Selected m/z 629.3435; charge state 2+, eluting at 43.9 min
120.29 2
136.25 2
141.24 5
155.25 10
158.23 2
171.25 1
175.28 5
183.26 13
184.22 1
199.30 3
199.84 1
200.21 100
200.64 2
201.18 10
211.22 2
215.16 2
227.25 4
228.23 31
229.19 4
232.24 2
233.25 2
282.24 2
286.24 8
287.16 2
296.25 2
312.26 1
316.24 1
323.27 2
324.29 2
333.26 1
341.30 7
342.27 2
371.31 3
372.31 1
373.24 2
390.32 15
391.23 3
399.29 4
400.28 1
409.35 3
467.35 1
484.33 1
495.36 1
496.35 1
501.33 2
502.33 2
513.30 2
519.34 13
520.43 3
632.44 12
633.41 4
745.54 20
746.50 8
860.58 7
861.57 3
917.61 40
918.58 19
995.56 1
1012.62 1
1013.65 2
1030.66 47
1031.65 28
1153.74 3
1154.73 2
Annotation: 175.28 -> y(1); 200.21 -> a(2); 228.23 -> b(2); 232.24 -> y(2); 324.29 -> b(3)-NH3; 333.26 -> y(3); 341.30 -> b(3); 390.32 -> y(4); 391.23 -> y(4) iso1; 502.33 -> y(5)-NH3; 519.34 -> y(5); 520.43 -> y(5) iso1; 632.44 -> y(6); 633.41 -> y(6) iso1; 745.54 -> y(7); 746.50 -> y(7) iso1; 860.58 -> y(8); 861.57 -> y(8) iso1; 917.61 -> y(9); 918.58 -> y(9) iso1; 1030.66 -> y(10); 1031.65 -> y(10) iso1
Possible sequences:
1. NILGDLIEGTGR (high, 99%)
Molecular formula: C53H92N16O19
Bond coverage: 10 of 11
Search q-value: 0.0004
From protein: Hexamerin 110 (Hex110, A0A7M6UMR7)
Residues: 376-387
Neutral mass: 1256.672 Da
Peptide ends: one end was not made by the enzyme

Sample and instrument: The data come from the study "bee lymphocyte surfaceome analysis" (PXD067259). The sample was prepared from Apis mellifera. Experimental condition: material: hemocytes; extract: cell-surface tryptic shaving peptides. The protease used was trypsin. MS2 spectra: HCD, acquired on Orbitrap Exploris 240. Expect fragment mass errors of up to 0.5 m/z.